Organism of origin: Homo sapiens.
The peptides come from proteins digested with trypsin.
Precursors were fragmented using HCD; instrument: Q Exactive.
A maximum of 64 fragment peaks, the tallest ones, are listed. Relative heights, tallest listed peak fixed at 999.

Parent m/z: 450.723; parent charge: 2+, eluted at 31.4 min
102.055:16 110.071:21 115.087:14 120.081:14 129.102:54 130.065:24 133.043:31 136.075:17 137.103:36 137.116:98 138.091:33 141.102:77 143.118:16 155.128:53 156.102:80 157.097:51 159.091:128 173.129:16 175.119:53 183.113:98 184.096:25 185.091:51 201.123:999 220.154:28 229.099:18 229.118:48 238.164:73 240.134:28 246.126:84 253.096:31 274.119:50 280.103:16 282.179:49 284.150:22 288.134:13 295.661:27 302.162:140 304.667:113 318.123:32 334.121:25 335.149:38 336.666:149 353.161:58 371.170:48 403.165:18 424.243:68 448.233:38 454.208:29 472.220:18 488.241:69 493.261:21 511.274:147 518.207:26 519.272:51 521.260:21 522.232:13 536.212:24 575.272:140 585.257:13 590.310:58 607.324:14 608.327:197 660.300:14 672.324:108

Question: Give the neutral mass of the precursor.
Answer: It comes to 899.431 Da, via (m/z − 1.00728) × 2.

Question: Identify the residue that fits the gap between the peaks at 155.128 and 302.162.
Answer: Observed 147.034, residue mass 147.035, matched to methionine (M) with oxidation.

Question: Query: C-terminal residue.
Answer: K, lysine.

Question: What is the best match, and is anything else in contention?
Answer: DLPSWM[Oxidation]K[Label:13C(6)15N(2)]
Estimated confidence: 0.99
Competing matches: none found

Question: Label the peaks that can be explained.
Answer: y1-H2O 137.116, y1 155.128, PS-CO internal 157.097, Imm-W 159.091, PS internal 185.091, a2 201.123, b2 229.118, y2-CH4SO 238.164, SW internal 274.119, y2-H2O 284.150, y2 302.162, y5-CH4SO++ 304.667, WM[Oxidation] internal 334.121, y5++ 336.666, PSW-H2O internal 353.161, PSW internal 371.170, y3-CH4SO 424.243, y3 488.241, y4-CH4SO 511.274, PSWM[Oxidation] internal 518.207, y4 575.272, y5-CH4SO 608.327, y5 672.324

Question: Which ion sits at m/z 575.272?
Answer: The ion y4 accounts for m/z 575.272: the last 4 residues (SWMK), charge 1+.

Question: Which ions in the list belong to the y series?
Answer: y1, y2, y3, y4 and y5.

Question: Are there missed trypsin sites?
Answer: None were missed.

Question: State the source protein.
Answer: DNA-dependent protein kinase catalytic subunit (PRKDC, P78527), residues 2121 to 2127.